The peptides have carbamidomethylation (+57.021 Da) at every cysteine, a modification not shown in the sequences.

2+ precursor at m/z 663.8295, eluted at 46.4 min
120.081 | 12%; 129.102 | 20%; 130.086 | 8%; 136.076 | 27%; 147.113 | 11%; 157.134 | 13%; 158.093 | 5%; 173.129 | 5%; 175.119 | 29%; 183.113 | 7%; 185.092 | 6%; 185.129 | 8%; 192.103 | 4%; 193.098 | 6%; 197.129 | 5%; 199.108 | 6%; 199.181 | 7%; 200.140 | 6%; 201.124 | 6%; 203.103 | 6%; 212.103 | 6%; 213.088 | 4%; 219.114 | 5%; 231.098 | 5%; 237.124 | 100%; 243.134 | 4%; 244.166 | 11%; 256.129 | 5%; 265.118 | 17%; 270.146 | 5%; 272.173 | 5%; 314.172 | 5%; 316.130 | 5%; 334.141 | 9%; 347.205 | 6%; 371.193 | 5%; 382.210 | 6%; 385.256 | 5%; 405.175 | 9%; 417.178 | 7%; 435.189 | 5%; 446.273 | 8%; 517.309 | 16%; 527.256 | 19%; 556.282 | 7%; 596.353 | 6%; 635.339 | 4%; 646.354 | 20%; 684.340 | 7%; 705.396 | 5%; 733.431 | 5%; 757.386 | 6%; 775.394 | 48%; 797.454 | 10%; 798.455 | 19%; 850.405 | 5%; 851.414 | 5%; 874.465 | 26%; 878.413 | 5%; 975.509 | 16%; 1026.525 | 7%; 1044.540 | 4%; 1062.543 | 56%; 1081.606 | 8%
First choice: TYSTVEEAVATR (99%)
Modifications: none
Matched intensity: 57%
Cleavages seen: 9 of 11
Protein match: Apoptotic chromatin condensation inducer in the nucleus (ACIN1, Q9UKV3)
Species: Homo sapiens
Residues whose order the peaks leave open: T1-Y2, A10-T11
Annotation:
120.081 | 12% = n/a; 129.102 | 20% = n/a; 130.086 | 8% = n/a; 136.076 | 27% = immonium Y; 147.113 | 11% = n/a; 157.134 | 13% = n/a; 158.093 | 5% = y1-NH3+; 173.129 | 5% = internal-TV-CO; 175.119 | 29% = y1+; 183.113 | 7% = internal-TV-H2O; 185.092 | 6% = n/a; 185.129 | 8% = n/a; 192.103 | 4% = n/a; 193.098 | 6% = n/a; 197.129 | 5% = n/a; 199.108 | 6% = n/a; 199.181 | 7% = n/a; 200.140 | 6% = n/a; 201.124 | 6% = internal-TV; 203.103 | 6% = n/a; 212.103 | 6% = n/a; 213.088 | 4% = n/a; 219.114 | 5% = n/a; 231.098 | 5% = n/a; 237.124 | 100% = a2+; 243.134 | 4% = n/a; 244.166 | 11% = n/a; 256.129 | 5% = n/a; 265.118 | 17% = b2+; 270.146 | 5% = n/a; 272.173 | 5% = n/a; 314.172 | 5% = n/a; 316.130 | 5% = n/a; 334.141 | 9% = b3-H2O+; 347.205 | 6% = y3+; 371.193 | 5% = internal-EAVA; 382.210 | 6% = n/a; 385.256 | 5% = n/a; 405.175 | 9% = n/a; 417.178 | 7% = n/a; 435.189 | 5% = b4-H2O+; 446.273 | 8% = y4+; 517.309 | 16% = y5+; 527.256 | 19% = n/a; 556.282 | 7% = n/a; 596.353 | 6% = n/a; 635.339 | 4% = n/a; 646.354 | 20% = y6+; 684.340 | 7% = n/a; 705.396 | 5% = n/a; 733.431 | 5% = n/a; 757.386 | 6% = y7-H2O+; 775.394 | 48% = y7+; 797.454 | 10% = n/a; 798.455 | 19% = n/a; 850.405 | 5% = n/a; 851.414 | 5% = n/a; 874.465 | 26% = y8+; 878.413 | 5% = n/a; 975.509 | 16% = y9+; 1026.525 | 7% = n/a; 1044.540 | 4% = y10-H2O+; 1062.543 | 56% = y10+; 1081.606 | 8% = n/a

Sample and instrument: Species sampled: Homo sapiens. Fragmentation type: HCD.